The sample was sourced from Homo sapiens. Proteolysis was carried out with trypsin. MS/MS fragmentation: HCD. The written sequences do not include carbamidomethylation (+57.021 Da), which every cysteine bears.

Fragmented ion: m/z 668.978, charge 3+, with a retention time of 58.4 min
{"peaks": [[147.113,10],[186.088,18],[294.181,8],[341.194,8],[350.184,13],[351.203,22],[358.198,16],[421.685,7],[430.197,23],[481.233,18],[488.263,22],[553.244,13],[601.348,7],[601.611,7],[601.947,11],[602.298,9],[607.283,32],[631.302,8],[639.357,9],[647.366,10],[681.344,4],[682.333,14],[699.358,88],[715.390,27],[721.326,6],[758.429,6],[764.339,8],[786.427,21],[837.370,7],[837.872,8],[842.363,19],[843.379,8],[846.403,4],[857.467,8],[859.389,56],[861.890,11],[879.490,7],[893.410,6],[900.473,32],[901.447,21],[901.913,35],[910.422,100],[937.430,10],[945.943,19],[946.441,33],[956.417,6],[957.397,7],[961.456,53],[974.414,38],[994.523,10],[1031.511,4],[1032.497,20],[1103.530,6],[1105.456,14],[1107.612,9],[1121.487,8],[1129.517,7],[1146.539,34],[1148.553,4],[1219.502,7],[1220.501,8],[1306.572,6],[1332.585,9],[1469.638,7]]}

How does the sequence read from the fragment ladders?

A precursor at m/z 668.978 with charge 3+ means a neutral mass of 2003.912 Da.

For the y series, read from the C-terminus and start from water plus a proton (19.018):
y1 147.113: +128.095 = K
y2 294.181: +147.068 = F
y3 351.203: +57.022 = G
y4 488.263: +137.060 = H
y5 602.298: +114.035 = N
y6 699.358: +97.060 = P
y7 859.389: +160.031 = C(+57.02)
y8 974.414: +115.025 = D
y9 1105.456: +131.042 = M
y10 1219.502: +114.046 = N
Beyond the last y ion, up to the whole peptide (MH+): 785.42 = an unassigned stretch

Reading the b ions from the N-terminus, with a proton (1.007) as the start:
b2 186.088: +185.081 = a gap that could be A + N, or G + Q
b ion 639.357: +453.269 = an unassigned stretch
b ion 786.427: +147.070 = F
b ion 900.473: +114.046 = N
b ion 1031.511: +131.038 = M
b ion 1146.539: +115.028 = D
b ion 1306.572: +160.033 = C(+57.02)

These singly charged ions give only part of the sequence: [185.081 Da][453.269 Da]FNMDCPNHGFK.

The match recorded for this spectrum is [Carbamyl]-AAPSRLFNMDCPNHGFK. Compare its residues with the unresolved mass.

185.081 Da is [Carbamyl]-AA, whose residues add up to 185.080.
453.269 Da is PSRL, whose residues add up to 453.270.
Peptide mass: 2003.909 Da (calculated).

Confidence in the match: 99%
Annotated peaks:
147.113 y1
294.181 y2
351.203 y3
488.263 y4
602.298 y5
699.358 y6
350.184 y6++
859.389 y7
430.197 y7++
974.414 y8
1105.456 y9
1219.502 y10
861.890 y14++
910.422 y15++
607.283 y15+++
945.943 y16++
186.088 b2
639.357 b6
786.427 b7
900.473 b8
1031.511 b9
1146.539 b10
1306.572 b11
682.333 y6-NH3
842.363 y7-NH3
421.685 y7-NH3++
957.397 y8-NH3
901.913 y15-NH3++
937.430 y16-NH3++
1129.517 b10-NH3
758.429 a7
341.194 PSR internal
601.348 PSRLF internal
715.390 PSRLFN internal
946.441 y16++ M+1
1220.501 y10 M+1